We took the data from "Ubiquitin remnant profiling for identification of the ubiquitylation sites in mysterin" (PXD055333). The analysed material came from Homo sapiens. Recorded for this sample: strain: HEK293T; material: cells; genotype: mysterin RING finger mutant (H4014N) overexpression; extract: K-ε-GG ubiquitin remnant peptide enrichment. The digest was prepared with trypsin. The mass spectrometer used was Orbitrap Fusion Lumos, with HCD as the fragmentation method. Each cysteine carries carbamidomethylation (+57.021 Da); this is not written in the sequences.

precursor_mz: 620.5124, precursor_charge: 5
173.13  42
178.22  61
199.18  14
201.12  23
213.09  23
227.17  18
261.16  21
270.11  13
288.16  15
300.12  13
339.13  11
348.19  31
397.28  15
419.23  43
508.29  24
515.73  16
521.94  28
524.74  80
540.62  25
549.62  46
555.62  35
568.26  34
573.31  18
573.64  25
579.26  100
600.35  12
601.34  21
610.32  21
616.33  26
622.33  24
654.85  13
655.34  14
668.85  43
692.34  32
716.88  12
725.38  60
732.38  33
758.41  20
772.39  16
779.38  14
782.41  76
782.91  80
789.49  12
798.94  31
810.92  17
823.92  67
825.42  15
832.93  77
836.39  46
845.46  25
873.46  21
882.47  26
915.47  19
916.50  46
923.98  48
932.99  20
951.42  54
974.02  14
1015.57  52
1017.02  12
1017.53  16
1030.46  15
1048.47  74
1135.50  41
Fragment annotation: 261.16 is y3, 348.19 is y4, 419.23 is y5, 579.26 is y6, 692.34 is y7, 779.38 is y8, 836.39 is y9, 951.42 is y10, 1048.47 is y11, 524.74 is y11++, 1135.50 is y12, 568.26 is y12++, 668.85 is b11++, 725.38 is b12++, 782.41 is b13++, 521.94 is b13+++, 832.93 is b14++, 555.62 is b14+++, 882.47 is b15++, 932.99 is b16++, 622.33 is b16+++, 1030.46 is y11-H2O, 515.73 is y11-H2O++, 716.88 is b12-NH3++, 823.92 is b14-H2O++, 873.46 is b15-H2O++, 923.98 is b16-H2O++, 1017.02 is b18-H2O++, 1017.53 is b18-NH3++, 173.13 is internal-TV-CO, 201.12 is internal-TV, 213.09 is internal-PD, 270.11 is internal-PDG, 288.16 is internal-TVS, 300.12 is internal-SPD, 782.91 is b13++ 13C
Suggested sequence: LK(+114.04)TNHIGHTGYLNTVTVSPDGSLCASGGK (prob. 0.99)
Formula: C131H212N40O45S; Monoisotopic mass: 3097.5251 Da; Mass error: +0.2 ppm; Share of listed intensity explained: 67%; Cleavages seen: 16 of 28; Precursor neutral mass: 3097.526 Da; Residues the ladder does not order: L1-Y11, G27-K29